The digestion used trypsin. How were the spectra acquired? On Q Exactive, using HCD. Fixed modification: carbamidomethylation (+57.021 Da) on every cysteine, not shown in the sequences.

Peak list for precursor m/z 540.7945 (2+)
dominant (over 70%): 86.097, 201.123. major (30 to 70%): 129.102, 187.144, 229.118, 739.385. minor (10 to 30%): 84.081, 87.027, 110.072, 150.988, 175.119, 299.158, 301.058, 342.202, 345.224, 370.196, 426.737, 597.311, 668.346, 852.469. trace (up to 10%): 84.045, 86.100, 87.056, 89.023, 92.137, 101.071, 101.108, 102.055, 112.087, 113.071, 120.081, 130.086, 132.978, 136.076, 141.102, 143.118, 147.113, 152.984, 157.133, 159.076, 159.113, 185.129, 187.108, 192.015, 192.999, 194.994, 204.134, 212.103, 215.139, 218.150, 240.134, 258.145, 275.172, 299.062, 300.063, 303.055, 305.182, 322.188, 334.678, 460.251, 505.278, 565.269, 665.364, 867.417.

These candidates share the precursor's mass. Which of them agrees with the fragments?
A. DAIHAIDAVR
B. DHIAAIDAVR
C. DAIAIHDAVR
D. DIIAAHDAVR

DIIAAHDAVR, labeled D. b and y ions matched: 3 for A, 3 for B, 5 for C and 13 for D.

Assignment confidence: 99%
Assigned peaks:
  86.097 imm. L/I
  110.072 imm. H
  112.087 imm. R-NH3
  157.133 int(IA-CO)
  175.119 y1
  185.129 int(IA)
  201.123 a2
  229.118 b2
  299.158 y5 2+
  334.678 y6 2+
  342.202 b3
  345.224 y3
  370.196 y7 2+
  426.737 y8 2+
  460.251 y4
  597.311 y5
  668.346 y6
  739.385 y7
  852.469 y8